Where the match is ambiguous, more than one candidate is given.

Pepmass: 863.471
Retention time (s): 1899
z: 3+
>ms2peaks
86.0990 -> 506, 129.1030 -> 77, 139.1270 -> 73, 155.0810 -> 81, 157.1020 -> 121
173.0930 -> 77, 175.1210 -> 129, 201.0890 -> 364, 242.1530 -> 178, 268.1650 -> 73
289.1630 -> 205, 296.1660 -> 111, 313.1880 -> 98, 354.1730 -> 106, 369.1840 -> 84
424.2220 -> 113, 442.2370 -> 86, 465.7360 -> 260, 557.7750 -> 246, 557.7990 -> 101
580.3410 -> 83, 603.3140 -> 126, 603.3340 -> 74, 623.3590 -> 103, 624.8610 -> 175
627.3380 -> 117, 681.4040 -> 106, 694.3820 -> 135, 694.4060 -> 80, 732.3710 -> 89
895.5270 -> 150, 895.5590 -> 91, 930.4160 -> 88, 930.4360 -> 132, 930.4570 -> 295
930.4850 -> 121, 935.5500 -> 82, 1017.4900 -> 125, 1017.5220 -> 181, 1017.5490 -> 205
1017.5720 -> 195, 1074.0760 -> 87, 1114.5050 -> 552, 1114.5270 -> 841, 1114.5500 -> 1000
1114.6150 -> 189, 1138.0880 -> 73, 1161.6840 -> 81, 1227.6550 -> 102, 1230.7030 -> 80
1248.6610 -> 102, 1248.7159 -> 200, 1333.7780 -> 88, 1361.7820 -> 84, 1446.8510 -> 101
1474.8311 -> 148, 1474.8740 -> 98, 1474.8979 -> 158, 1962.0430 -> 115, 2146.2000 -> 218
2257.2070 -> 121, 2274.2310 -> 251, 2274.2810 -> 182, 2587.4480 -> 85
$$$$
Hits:
1. EAIQLALRPAGQILPSPTEGKENR [secure, 99%]
PTMs: none
Elemental formula: C112H190N34O36
Explained intensity: 48%
Cleavages seen: 13 of 23
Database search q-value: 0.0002
Neutral mass: 2587.391 Da
Identified fragments: 1114.5500: y10; 86.0990: Imm-L/I; 201.0890: b2; 930.4570: y8; 465.7360: y8++; 557.7750: y10++; 289.1630: y2; 1017.5490: y19++; 1248.7159: b12; 624.8610: b12++; 895.5270: b8; 175.1210: y1; 603.3140: y5; 1017.4900: y9; 2257.2070: y21-H2O; 424.2220: b4-H2O; 296.1660: b3-H2O; 681.4040: b13++; 1227.6550: y11; 1474.8740: b14; 313.1880: internal AIQ; 732.3710: y6; 442.2370: b4; 1361.7820: b13; 1230.7030: b12-H2O; 173.0930: a2

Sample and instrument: The sample material stems from Streptomyces globisporus. Experimental condition: material: mycelium; setting: rhizosphere isolate of wild medicinal plants; medium: ISP-4 broth; time: 3 days growth; extract: intracellular proteins, tryptic digest. Proteins were digested with trypsin. What were the spectra measured on? TripleTOF 5600.